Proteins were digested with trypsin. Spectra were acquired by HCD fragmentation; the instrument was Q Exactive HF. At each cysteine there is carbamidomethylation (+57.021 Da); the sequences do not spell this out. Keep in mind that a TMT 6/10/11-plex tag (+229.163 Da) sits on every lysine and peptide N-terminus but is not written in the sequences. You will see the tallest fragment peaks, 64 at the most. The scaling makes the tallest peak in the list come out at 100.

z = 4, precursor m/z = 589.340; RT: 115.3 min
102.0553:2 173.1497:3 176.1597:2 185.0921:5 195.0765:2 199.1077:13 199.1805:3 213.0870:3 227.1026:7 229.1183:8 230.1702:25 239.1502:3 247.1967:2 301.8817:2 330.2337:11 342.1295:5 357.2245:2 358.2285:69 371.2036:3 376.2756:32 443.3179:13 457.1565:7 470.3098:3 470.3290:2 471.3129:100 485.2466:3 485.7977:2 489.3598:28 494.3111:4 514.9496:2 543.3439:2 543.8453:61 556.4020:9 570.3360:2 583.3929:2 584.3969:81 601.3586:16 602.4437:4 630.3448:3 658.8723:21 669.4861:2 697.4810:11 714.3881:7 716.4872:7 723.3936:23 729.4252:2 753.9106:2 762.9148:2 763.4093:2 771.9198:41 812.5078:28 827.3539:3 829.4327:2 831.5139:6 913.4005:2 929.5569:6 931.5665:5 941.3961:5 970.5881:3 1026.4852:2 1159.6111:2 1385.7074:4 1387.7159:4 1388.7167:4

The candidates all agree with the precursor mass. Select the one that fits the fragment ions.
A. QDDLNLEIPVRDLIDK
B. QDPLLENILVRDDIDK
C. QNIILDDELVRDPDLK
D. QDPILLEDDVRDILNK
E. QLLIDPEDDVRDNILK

E - QLLIDPEDDVRDNILK.

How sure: very strong, 99%
Identified fragments:
376.2756	y(1) +K
489.3598	y(2) +L
602.4437	y(3) +I
716.4872	y(4) +N
831.5139	y(5) +D
494.3111	y(6) 2+ +R
543.8453	y(7) 2+ +V
601.3586	y(8) 2+ +D
658.8723	y(9) 2+ +D
723.3936	y(10) 2+ +E
771.9198	y(11) 2+ +P
514.9496	y(11) 3+
829.4327	y(12) 2+ +D
358.2285	b(1) +Q
471.3129	b(2) +L
584.3969	b(3) +L
697.4810	b(4) +I
812.5078	b(5) +D
970.5881	y(6)-NH3
485.7977	y(6)-NH3 2+
714.3881	y(10)-H2O 2+
762.9148	y(11)-H2O 2+
763.4093	y(11)-NH3 2+
753.9106	b(11)-NH3 2+
330.2337	a(1)
443.3179	a(2)
556.4020	a(3)
669.4861	a(4)
185.0921	DP-CO internal
199.1077	PE-CO internal
213.0870	DP internal
227.1026	PE internal
229.1183	ID internal
342.1295	DPE internal
371.2036	DVR internal
457.1565	DPED internal
485.2466	VRDN internal
102.0553	imm(E)
230.1702	intact tag